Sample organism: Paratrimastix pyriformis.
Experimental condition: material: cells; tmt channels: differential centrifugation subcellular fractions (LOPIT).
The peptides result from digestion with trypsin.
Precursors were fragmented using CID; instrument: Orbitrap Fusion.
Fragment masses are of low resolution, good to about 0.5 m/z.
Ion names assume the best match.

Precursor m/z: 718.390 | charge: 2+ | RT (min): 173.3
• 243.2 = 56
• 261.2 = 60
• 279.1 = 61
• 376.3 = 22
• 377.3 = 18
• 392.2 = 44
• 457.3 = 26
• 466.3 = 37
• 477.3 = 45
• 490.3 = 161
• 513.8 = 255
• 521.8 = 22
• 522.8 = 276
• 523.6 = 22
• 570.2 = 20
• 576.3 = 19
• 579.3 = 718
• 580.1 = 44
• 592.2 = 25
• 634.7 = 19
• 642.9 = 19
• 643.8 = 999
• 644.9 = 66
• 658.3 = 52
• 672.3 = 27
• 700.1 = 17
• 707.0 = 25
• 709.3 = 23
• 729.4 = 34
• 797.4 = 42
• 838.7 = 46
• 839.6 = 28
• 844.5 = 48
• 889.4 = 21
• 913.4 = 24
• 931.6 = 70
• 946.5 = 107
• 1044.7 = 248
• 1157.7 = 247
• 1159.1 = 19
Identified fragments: 261.2 is y2-H2O; 279.1 is y2; 392.2 is y3; 490.3 is b2; 658.3 is b4; 729.4 is b5; 844.5 is b6; 931.6 is b7; 946.5 is y9; 1044.7 is b8; 1157.7 is b9
Best hit: (tmt)-FIPAADSLLEM (99%)
Elemental formula: C63[13C]4H107N12[15N]O19S; Cleavages seen: 7 of 10; Measured neutral mass: 1434.765 Da; Termini: one end was not made by the enzyme